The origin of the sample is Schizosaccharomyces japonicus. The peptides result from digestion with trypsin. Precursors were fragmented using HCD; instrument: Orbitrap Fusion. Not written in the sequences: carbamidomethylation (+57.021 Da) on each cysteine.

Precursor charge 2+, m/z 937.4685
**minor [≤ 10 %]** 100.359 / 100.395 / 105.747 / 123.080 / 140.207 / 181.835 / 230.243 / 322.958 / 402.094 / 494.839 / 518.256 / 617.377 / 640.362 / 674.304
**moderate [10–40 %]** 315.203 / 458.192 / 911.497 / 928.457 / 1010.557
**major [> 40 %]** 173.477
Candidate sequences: {"EAGAEGTTFVSLSTAHPAK": "60%"}
Fragment ions: 315.203 [y3], 458.192 [b5], 911.497 [y9], 928.457 [p-H2O 2+], 1010.557 [y10]